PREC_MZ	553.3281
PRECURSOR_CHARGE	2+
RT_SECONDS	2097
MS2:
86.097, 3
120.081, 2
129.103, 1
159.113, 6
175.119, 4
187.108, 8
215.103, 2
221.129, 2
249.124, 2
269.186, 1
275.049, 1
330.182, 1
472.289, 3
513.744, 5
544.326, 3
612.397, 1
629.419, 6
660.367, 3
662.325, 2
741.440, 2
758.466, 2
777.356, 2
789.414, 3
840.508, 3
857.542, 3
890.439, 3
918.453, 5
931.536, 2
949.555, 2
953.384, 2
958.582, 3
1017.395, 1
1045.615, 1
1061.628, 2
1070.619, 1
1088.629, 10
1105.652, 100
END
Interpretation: FTVEGIKRR
Assignment confidence: 99%
Modifications: none
Precursor mass error: +1.1 ppm
Backbone bonds with an ion: 5 of 8
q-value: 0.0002
Precursor neutral mass: 1104.642 Da
Residues whose order the peaks leave open: G5-R8
Ion assignments: y(1) (175.119), y(5) (629.419), y(6) (758.466), y(7) (857.542), y(8) (958.582), b(2) (249.124), b(8) (931.536), y(5)-NH3 (612.397), y(6)-NH3 (741.440), y(7)-NH3 (840.508), b(3)-H2O (330.182), a(2) (221.129), precursor-H2O 2+ (544.326), precursor (1105.652), immonium L/I (86.097), immonium F (120.081)

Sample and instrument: The sample comes from Homo sapiens. Sample conditions: extract: MHC class I immunoprecipitated peptides. Prep note: protease digestion skipped. Instrument used: orbitrap.